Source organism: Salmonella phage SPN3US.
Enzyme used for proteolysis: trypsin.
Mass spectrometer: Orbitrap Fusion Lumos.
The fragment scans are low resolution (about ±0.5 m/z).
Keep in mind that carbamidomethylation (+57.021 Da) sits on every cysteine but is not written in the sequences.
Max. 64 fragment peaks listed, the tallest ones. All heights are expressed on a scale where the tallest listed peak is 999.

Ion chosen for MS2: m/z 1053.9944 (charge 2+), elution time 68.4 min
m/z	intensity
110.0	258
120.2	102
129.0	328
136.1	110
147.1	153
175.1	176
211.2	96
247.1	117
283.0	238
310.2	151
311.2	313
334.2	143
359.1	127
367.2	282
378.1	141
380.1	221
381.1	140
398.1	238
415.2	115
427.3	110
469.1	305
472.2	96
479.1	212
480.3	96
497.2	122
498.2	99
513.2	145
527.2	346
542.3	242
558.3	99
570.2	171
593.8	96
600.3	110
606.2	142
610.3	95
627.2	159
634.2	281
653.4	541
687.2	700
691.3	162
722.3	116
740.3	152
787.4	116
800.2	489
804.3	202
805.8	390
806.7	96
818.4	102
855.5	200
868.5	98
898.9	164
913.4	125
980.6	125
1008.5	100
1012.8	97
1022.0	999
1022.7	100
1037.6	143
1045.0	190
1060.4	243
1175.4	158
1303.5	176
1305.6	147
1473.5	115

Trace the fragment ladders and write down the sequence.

A precursor at m/z 1053.9944 with charge 2+ means a neutral mass of 2105.974 Da.

For the y series, read from the C-terminus and start from water plus a proton (19.018):
y1 147.1: +128.1 = K/Q
y2 310.2: +163.1 = Y
y3 367.2: +57.0 = G
y4 527.2: +160.0 = C(+57.02)
y5 687.2: +160.0 = C(+57.02)
y6 800.2: +113.0 = L/I
y7 913.4: +113.2 = L/I
y8 1060.4: +147.0 = F
y9 1175.4: +115.0 = D
y10 1303.5: +128.1 = K/Q
MH+ minus the last y ion: 803.5 = an unassigned stretch

b ladder as read from the N-terminus, with a proton (1.007) as the base:
b2 311.2: +310.2 = maybe F + Y, or M(+15.99) + Y; order not shown
b3 398.1: +86.9 = S
b4 497.2: +99.1 = V
b5 634.2: +137.0 = H
b6 691.3: +57.1 = G
b7 804.3: +113.0 = L/I

Result: <310.2>SVHGL(K/Q)DFLLCCGY(K/Q), incomplete where a mass is shown. Read L as L or I.

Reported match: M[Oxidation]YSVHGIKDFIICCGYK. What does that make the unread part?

M[Oxidation]Y weighs 310.099, for the gap of 310.2.
Peptide mass: 2105.974 Da (calculated).

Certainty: confident
Peak identities: {"110.0": "imm. H", "129.0": "y1-H2O", "136.1": "imm. Y", "147.1": "y1", "283.0": "a2", "310.2": "y2", "311.2": "b2", "367.2": "y3", "380.1": "b3-H2O", "398.1": "b3", "469.1": "a4", "479.1": "b4-H2O", "497.2": "b4", "527.2": "y4", "606.2": "a5", "634.2": "b5", "687.2": "y5", "691.3": "b6", "800.2": "y6", "804.3": "b7", "805.8": "y13++", "855.5": "y14++", "898.9": "y15++", "913.4": "y7", "980.6": "y16++", "1045.0": "prec-H2O++", "1060.4": "y8", "1175.4": "y9", "1303.5": "y10"}